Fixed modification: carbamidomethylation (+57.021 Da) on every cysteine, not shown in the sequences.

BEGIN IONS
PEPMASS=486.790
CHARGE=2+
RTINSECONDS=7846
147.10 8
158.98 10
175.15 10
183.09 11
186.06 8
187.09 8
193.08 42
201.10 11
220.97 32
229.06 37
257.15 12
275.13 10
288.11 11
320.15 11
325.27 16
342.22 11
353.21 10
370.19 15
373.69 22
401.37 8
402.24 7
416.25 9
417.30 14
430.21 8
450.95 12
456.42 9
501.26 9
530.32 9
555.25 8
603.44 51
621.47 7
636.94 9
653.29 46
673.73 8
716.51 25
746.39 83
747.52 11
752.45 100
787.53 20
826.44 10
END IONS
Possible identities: {"ANALMAIIR": "99%"}
Modified residues: none
Monoisotopic mass: 971.5586 Da
Explained intensity: 31%
Backbone bonds with an ion: 7 of 8
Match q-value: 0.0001
Identified fragments: 175.15 is y1, 288.11 is y2, 401.37 is y3, 603.44 is y5, 716.51 is y6, 787.53 is y7, 186.06 is b2, 257.15 is b3, 370.19 is b4, 501.26 is b5, 353.21 is b4-NH3, 555.25 is b6-NH3, 229.06 is a3, 342.22 is a4

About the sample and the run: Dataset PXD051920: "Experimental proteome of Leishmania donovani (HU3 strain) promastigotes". Species of origin: Leishmania donovani. Sample conditions: strain: HU3; material: promastigote cells; time: mid-logarithmic growth phase; medium: RPMI with 10% fetal bovine serum and hemin. Protease: trypsin. Data acquired on LTQ Orbitrap Velos. Fragment masses are of low resolution, good to about 0.5 m/z.